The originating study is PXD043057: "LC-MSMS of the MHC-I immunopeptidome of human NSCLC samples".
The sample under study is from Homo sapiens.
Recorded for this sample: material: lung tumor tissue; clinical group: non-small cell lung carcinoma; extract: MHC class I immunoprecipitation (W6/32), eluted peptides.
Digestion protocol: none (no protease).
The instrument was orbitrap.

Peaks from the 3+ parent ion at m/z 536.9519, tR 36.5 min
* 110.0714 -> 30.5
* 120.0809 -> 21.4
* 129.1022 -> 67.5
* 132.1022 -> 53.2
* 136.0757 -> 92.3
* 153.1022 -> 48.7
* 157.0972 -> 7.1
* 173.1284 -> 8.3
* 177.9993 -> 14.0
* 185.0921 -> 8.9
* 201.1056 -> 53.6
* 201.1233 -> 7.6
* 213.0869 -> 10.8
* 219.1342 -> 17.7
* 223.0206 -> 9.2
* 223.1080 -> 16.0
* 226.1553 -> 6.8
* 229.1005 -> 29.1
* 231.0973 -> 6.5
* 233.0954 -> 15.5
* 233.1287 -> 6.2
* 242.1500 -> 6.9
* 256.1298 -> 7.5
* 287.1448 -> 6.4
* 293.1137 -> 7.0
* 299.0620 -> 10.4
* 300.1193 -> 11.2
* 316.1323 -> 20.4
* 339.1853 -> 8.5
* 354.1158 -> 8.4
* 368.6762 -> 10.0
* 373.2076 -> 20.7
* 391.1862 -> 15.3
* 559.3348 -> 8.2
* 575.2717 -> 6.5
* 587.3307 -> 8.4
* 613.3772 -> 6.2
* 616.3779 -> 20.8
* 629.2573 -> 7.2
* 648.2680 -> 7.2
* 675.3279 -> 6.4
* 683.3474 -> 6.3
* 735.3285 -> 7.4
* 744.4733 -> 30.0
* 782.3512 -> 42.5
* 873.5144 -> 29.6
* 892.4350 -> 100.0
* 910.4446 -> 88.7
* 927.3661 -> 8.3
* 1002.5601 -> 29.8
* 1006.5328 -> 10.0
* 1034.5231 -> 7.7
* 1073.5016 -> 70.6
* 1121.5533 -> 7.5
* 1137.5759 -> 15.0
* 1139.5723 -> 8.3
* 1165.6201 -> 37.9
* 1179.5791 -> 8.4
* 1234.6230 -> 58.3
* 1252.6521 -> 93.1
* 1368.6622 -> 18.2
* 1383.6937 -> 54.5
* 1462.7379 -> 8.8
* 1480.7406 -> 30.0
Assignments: y1+ +L 132.1022, y2+ +S 219.1342, y5+ +RQL 616.3779, y6+ +K 744.4733, y7+ +E 873.5144, y8+ +E 1002.5601, y9+ +Y 1165.6201, y10+ +S 1252.6521, y11+ +M 1383.6937, y12+ +P 1480.7406, b2+ +KP 226.1553, y2-H2O+ 201.1233, y11-H2O++ 683.3474, y12-H2O+ 1462.7379, b3-H2O+ 339.1853, int(PMS) 316.1323, immonium Y 136.0757
Top hit: KPMSYEEKRQLSL - 0.99
Precursor error: -0.2 ppm
Matched intensity: 36%
Bonds covered: 10 of 12
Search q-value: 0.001
From protein: Bromodomain-containing protein 4 (BRD4, O60885)
Protein positions: 608-620
Measured neutral mass: 1607.834 Da
Order taken from the database: R9-L11